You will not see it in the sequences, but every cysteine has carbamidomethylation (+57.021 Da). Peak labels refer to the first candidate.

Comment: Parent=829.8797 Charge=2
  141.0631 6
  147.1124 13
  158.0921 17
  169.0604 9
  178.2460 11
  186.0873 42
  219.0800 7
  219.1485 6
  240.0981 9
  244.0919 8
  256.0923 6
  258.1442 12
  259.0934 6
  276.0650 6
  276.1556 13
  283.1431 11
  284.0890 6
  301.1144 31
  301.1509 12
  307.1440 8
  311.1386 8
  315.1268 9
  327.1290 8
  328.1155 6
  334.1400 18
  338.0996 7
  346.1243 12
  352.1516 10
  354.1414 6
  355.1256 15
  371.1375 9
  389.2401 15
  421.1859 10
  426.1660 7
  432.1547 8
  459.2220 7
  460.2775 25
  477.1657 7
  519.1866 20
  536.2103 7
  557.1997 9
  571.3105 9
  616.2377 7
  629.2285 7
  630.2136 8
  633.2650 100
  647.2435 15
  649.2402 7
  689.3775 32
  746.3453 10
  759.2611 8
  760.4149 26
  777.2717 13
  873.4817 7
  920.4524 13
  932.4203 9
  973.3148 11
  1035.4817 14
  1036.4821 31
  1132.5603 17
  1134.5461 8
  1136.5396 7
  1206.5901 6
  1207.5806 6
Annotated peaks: 147.1124: y1 | 307.1440: y2 | 327.1290: int PDN | 334.1400: b3-H2O | 352.1516: b3 | 421.1859: y3 | 519.1866: y4-NH3 | 536.2103: y4 | 616.2377: y5-NH3 | 633.2650: y5 | 746.3453: y6 | 932.4203: y7
Best candidate: STYFVEWIPDNCK - firm
Modifications: only the fixed ones
Elemental formula: C76H107N17O23S
Protein match: Tubulin beta chain (g.28965, A0A1B6FQ04)
Measured neutral mass: 1657.745 Da
Peptide ends: one end was not made by the enzyme
Order not shown by the fragments: S1-Y3, F4-E6

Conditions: The sample was digested using trypsin. Analysis was carried out on Orbitrap Fusion Lumos.